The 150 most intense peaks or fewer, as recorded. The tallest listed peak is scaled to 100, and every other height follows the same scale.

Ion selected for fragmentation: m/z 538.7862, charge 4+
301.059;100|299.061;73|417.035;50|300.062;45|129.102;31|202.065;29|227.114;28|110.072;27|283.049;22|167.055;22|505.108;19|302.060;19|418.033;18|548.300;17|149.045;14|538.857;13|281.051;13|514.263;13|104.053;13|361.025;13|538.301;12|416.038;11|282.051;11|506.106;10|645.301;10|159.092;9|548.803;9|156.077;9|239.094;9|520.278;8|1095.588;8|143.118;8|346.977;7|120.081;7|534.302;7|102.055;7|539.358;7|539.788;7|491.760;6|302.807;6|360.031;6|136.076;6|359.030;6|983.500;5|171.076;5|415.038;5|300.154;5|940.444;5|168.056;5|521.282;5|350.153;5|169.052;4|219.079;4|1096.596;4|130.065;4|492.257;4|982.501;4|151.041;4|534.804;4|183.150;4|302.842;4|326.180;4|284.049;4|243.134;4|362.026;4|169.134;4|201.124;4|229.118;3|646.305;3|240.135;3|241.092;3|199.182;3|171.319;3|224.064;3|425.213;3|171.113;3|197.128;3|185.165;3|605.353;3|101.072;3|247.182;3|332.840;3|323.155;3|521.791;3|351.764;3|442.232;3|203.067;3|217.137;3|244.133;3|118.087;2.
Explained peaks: y2 227.114, y3 326.180, y5 514.263, y6 645.301, y6++ 323.155, b9 982.501, b9++ 491.760, b10 1095.588, b10++ 548.300, imm. E 102.055, imm. M 104.053, imm. H 110.072, imm. F 120.081, b9++ M+1 492.257, b10++ M+1 548.803, y6 M+1 646.305, b10 M+1 1096.596
Best match: AKVIHDNFGIIEGLMSTVHA (0.90)
Mods: none; Formula: C96H154N26O28S; Calculated monoisotopic mass: 2151.1147 Da; Intensity explained: 18%; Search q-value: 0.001; Protein match: Glyceraldehyde-3-phosphate dehydrogenase (D7RF66); Location: 159-178; Precursor neutral mass: 2151.116 Da

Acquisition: The sample material stems from Siniperca chuatsi. The study profiles the peptidome of Chouguiyu, a traditional fermented mandarin fish, after 0, 4 and 8 days of fermentation, with three samples per time point. It aims to identify ACE inhibitory peptides, their precursor proteins, and the microbes whose proteases may form them. Conditions of this sample: material: fermented fish (Chouguiyu); treatment: spontaneous fermentation; time: 8 days fermentation; extract: peptide extract (0.01 M HCl, ethanol deproteinised). The peptides under study were measured in the absence of a protease digestion step. Measured on Q Exactive HF (HCD).